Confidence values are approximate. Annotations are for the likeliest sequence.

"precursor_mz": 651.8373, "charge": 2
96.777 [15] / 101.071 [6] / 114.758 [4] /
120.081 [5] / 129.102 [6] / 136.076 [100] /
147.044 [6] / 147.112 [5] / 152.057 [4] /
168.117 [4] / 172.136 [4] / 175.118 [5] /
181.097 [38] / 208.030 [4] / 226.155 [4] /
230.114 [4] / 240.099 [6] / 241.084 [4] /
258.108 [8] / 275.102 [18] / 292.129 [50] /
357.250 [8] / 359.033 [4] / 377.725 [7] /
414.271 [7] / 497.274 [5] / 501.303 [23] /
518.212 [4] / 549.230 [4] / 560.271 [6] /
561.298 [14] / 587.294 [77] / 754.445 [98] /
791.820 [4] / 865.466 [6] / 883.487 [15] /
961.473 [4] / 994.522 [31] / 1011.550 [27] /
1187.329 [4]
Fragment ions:
ion	m/z
y1 +K	147.112
y3 +PL	357.250
y4 +G	414.271
y5 +S	501.303
y8 +PGV	754.445
y8 2+	377.725
y9 +E	883.487
y10 +Q	1011.550
b2 +YQ	292.129
b4 +QE	549.230
y1-H2O	129.102
y10-NH3	994.522
y10-H2O 2+	497.274
y11-H2O 2+	561.298
b2-NH3	275.102
internal QE-CO	230.114
internal QE-H2O	240.099
internal QE	258.108
immonium Q	101.071
immonium Y	136.076
Peptide call: YQQEPGVSGPLK - near certain
Bonds covered: 7 of 11
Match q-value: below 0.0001
Source protein: Glucose-1-phosphatase (agp, P19926)
Location: 215-226
Order not shown by the fragments: Y1-Q2, P5-V7, P10-L11

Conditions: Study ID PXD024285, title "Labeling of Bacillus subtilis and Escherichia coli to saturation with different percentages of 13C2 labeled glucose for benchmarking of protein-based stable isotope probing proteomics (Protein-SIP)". The study's record names Escherichia coli and Bacillus subtilis subsp. subtilis 6051-HGW. Sample conditions: strain: K12; material: cells; medium: M9 minimal medium with glucose; treatment: glucose-2-13C labeling; dose: 0% 13C2 glucose (natural abundance). Proteolysis: trypsin. Mass spectrometer: Q Exactive Plus. Fragmentation method: HCD.